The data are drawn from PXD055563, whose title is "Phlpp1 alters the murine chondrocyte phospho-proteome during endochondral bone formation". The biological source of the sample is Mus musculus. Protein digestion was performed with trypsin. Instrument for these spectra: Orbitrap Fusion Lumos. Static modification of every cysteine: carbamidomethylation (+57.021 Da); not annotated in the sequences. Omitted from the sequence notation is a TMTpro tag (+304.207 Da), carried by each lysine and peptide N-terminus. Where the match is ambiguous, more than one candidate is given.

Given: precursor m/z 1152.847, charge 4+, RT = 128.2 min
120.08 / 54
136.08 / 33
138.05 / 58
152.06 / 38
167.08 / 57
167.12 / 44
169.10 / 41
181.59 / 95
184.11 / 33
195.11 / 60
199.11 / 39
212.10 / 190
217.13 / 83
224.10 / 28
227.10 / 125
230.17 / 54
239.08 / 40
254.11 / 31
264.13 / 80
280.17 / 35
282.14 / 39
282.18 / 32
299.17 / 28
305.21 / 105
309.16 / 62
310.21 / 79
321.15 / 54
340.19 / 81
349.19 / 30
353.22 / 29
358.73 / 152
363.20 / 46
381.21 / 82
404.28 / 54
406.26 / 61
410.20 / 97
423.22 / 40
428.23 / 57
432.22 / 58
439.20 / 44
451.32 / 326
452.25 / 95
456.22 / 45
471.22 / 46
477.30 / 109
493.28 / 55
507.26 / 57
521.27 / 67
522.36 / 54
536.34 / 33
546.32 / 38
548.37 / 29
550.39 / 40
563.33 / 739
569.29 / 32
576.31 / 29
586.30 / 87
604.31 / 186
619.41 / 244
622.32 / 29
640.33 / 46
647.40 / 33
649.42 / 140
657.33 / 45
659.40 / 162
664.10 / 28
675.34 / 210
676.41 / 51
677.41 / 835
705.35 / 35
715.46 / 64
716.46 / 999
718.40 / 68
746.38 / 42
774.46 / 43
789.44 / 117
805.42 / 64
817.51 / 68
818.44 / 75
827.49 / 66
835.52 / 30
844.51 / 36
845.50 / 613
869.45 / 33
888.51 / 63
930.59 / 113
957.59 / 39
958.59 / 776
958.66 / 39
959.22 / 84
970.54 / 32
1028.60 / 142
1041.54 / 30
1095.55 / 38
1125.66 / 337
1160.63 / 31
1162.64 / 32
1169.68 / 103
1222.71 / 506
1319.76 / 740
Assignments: 451.32 (y_1 +K); 522.36 (y_2 +A); 619.41 (y_3 +P); 310.21 (y_3++); 716.46 (y_4 +P); 358.73 (y_4++); 1028.60 (y_7 +PSQ); 1125.66 (y_8 +P); 563.33 (y_8++); 1222.71 (y_9 +P); 1319.76 (y_10 +P); 406.26 (b_1 +T); 477.30 (b_2 +A); 677.41 (b_4 +SL); 774.46 (b_5 +P); 845.50 (b_6 +A); 958.59 (b_7 +I); 1169.68 (b_9 +PN); 546.32 (b_3-H2O); 659.40 (b_4-H2O); 827.49 (b_6-H2O); 536.34 (a_3); 649.42 (a_4); 817.51 (a_6); 930.59 (a_7); 167.12 (int(PP-CO)); 169.10 (int(PA)); 184.11 (int(PN-CO)); 195.11 (int(PP)); 199.11 (int(PE-CO)); 212.10 (int(PN)); 227.10 (int(PE)); 264.13 (int(PPS-H2O)); 282.14 (int(PPS)); 282.18 (int(LPA)); 309.16 (int(PNP)); 340.19 (int(PEL)); 410.20 (int(PPSQ)); 456.22 (int(PNPF)); 471.22 (int(PFPE)); 493.28 (int(PAIPN)); 507.26 (int(PPPSQ)); 569.29 (int(PELTGA)); 604.31 (int(PPPPSQ)); 120.08 (imm F); 305.21 (tag ion)
Suggested sequence: TASLPAIPNPFPELTGAAPGS(ph)PPS(ph)VAPSSLPPPPSQPPAK
Chance of being right: 20%
Runners-up: TASLPAIPNPFPELTGAAPGS(ph)PPSVAPS(ph)SLPPPPSQPPAK, 20%; TASLPAIPNPFPELTGAAPGS(ph)PPSVAPSS(ph)LPPPPSQPPAK, 15%; TASLPAIPNPFPELT(ph)GAAPGS(ph)PPSVAPSSLPPPPSQPPAK, 15%; another sequence or form, 30%
The peaks do not settle the modification site.
Neutral mass: 4607.359 Da